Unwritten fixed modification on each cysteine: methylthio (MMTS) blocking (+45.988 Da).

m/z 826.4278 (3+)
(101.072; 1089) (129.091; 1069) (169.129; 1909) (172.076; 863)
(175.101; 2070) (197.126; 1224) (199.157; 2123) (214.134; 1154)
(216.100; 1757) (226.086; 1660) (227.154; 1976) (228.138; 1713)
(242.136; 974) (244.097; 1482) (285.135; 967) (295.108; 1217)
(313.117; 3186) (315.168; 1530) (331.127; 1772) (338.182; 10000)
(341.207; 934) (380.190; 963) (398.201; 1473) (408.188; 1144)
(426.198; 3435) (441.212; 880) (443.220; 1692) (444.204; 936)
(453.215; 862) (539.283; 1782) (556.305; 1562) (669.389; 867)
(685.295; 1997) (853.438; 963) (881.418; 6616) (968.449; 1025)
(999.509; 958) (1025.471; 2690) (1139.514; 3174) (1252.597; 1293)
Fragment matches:
m/z 101.072: imm. Q
m/z 216.100: a2
m/z 313.117: b3-H2O
m/z 315.168: internal NSL
m/z 331.127: b3
m/z 338.182: y2
m/z 426.198: b4-H2O
m/z 441.212: y7^2
m/z 444.204: b4
m/z 539.283: b5-H2O
m/z 685.295: y5
m/z 881.418: y7
m/z 968.449: y8
m/z 999.509: b9
m/z 1025.471: y9
m/z 1139.514: y10
m/z 1252.597: y11
Match: ENSLITNVQILLNGSPVTMDYR
Estimated probability: 0.99
Could also be: nothing close
Theoretical neutral mass: 2476.2632 Da | Error: -0.6 ppm | Bond coverage: 10 of 21 | Observed mass: 2476.262 Da

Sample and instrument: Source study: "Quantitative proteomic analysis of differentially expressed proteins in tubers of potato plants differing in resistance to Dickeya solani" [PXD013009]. The material is from Solanum tuberosum. Conditions of this sample: material: tuber tissue. The protein sample was treated with trypsin for digestion. Measurements were performed with Q Exactive as the instrument.